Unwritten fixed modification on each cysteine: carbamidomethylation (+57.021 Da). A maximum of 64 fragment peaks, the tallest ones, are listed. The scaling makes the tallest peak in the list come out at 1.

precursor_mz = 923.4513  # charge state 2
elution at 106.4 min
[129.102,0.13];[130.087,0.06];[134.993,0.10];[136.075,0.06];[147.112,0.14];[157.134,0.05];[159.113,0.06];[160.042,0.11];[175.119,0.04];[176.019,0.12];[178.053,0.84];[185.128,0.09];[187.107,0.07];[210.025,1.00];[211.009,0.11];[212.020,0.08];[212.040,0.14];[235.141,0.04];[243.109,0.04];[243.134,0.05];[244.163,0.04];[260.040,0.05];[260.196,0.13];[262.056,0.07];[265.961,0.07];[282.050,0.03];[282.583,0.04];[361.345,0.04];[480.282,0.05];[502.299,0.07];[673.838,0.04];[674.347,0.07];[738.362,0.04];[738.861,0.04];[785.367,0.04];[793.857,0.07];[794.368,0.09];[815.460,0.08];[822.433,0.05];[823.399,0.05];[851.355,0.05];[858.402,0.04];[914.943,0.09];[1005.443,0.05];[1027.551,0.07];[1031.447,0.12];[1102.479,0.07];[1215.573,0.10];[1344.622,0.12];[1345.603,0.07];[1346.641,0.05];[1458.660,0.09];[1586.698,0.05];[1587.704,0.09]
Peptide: ALADEERMDALENQLK
Probability: 99%
Monoisotopic mass: 1844.8938 Da
Explained intensity: 31%
Bonds covered: 11 of 15
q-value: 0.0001
Neutral mass: 1844.888 Da
Order not fixed by the main ion series: A1-L2, A3-D4, E6-R7, M8-D9
Ion assignments: 147.112 (y1), 260.196 (y2), 502.299 (y4), 815.460 (y7), 673.838 (y11^2), 738.362 (y12^2), 185.128 (b2), 785.367 (b7), 1031.447 (b9), 1102.479 (b10), 1215.573 (b11), 1344.622 (b12), 1458.660 (b13), 1586.698 (b14), 793.857 (b14^2), 129.102 (y1-H2O), 130.087 (y1-NH3), 157.134 (a2), 914.943 (precursor-NH3^2), 738.861 (y12^2 13C), 1587.704 (b14 13C)

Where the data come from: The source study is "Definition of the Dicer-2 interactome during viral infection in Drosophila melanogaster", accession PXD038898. Sample source (organism): Drosophila melanogaster. Sample details: material: whole adult flies; extract: anti-GFP immunoprecipitate. The digest was prepared with trypsin. Source instrument: Q Exactive.